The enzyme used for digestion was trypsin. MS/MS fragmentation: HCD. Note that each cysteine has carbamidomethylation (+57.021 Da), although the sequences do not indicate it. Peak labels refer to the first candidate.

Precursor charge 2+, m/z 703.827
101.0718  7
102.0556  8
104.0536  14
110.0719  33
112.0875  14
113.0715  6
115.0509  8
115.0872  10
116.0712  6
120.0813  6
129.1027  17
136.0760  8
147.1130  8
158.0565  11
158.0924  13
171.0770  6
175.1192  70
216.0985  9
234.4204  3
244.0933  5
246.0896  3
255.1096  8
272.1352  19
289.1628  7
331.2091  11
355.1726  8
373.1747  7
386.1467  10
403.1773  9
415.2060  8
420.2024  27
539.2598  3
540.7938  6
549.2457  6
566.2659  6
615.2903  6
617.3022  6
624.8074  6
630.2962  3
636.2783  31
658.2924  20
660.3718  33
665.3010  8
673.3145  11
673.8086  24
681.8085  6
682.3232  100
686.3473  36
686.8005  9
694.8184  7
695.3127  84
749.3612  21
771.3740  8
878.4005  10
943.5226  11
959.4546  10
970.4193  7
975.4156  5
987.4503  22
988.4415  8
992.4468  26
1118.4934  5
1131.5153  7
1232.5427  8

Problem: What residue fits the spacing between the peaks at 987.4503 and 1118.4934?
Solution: Difference 131.0431, in line with methionine (M) (residue mass 131.0405).

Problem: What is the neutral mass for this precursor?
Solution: Using (m/z − 1.00728) × 2, the mass is 1405.639 Da.

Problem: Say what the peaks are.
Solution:
imm E: 102.0556
imm M: 104.0536
imm R-NH3: 112.0875
b1: 158.0565
y1-NH3: 158.0924
y1: 175.1192
int NE-CO: 216.0985
int NE: 244.0933
int MN: 246.0896
y2-NH3: 272.1352
y2: 289.1628
y3-NH3: 403.1773
b3: 415.2060
y3: 420.2024
y4: 549.2457
y9-NH3++: 566.2659
a5: 630.2962
y5: 636.2783
b5: 658.2924
prec-H2O++: 694.8184
prec-NH3++: 695.3127
y6: 749.3612
b6: 771.3740
y7: 878.4005
a8: 959.4546
b8-NH3: 970.4193
y8-NH3: 975.4156
b8: 987.4503
y8: 992.4468
b9: 1118.4934
y9-NH3: 1131.5153
b10: 1232.5427

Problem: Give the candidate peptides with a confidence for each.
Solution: (carb)-NTRNEISEMNR 0.99